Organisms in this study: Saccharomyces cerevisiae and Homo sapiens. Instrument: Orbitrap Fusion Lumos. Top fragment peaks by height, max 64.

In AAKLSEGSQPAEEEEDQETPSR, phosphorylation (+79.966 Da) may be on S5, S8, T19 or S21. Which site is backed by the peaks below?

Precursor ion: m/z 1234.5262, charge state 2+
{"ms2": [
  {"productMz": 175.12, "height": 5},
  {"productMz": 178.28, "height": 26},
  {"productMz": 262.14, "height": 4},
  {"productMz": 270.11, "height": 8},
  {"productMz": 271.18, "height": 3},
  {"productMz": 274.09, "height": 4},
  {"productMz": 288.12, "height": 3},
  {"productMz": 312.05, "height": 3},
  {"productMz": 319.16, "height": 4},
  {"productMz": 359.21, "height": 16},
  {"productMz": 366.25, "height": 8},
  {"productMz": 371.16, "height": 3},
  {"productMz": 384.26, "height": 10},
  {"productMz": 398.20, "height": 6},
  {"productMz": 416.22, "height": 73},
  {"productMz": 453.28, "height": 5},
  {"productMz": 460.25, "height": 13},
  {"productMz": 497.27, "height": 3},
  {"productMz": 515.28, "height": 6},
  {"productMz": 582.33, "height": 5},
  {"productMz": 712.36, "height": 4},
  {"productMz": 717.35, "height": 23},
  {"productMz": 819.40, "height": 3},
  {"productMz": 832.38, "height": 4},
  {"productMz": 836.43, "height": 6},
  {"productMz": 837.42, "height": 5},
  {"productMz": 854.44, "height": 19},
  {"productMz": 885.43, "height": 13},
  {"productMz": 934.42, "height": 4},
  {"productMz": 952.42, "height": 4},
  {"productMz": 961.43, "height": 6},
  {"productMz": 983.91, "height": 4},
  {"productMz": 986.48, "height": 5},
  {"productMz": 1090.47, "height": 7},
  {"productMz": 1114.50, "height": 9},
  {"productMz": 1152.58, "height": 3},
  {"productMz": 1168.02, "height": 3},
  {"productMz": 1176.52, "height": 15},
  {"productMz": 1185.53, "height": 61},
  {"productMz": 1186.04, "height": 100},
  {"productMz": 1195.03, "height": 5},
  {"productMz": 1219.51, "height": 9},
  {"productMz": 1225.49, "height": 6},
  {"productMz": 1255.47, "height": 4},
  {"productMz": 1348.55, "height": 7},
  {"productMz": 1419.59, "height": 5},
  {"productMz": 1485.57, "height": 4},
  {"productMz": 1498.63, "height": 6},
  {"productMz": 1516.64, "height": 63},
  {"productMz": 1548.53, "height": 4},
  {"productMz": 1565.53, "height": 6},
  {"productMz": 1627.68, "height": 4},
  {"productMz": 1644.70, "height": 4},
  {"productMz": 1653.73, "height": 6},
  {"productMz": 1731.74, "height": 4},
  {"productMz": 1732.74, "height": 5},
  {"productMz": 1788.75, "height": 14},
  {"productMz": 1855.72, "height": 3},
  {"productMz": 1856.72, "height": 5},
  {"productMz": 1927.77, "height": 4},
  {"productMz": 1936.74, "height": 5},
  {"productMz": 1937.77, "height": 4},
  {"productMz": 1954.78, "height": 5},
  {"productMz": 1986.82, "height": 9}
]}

The site turns out to be S5: AAKLS[Phospho]EGSQPAEEEEDQETPSR. Checked against y15 at 1731.74 and y16 at 1788.75: S5 fits, no fit for S8. Ion(s) y6 at 717.35, y13 at 1516.64 and y16 at 1788.75: match for S5, no match for T19. y3 at 359.21, y6 at 717.35 and y13 at 1516.64 will fit S5 but will not fit S21.

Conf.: 99%
Explained peaks: 175.12 = y1 | 271.18 = b3 | 359.21 = y3 | 366.25 = b4-18 | 384.26 = b4 | 453.28 = b5-98 | 460.25 = y4 | 582.33 = b6-98 | 717.35 = y6 | 832.38 = y7 | 854.44 = b9-98 | 952.42 = b9 | 961.43 = y8 | 1090.47 = y9 | 1114.50 = y20-98^2 | 1185.53 = p-98^2 | 1186.04 = p-98^2 isotope | 1219.51 = y10 | 1348.55 = y11 | 1419.59 = y12 | 1498.63 = y13-18 | 1516.64 = y13 | 1627.68 = y14-17 | 1644.70 = y14 | 1653.73 = b16-98 | 1731.74 = y15 | 1732.74 = y15 isotope | 1788.75 = y16 | 1986.82 = y18-98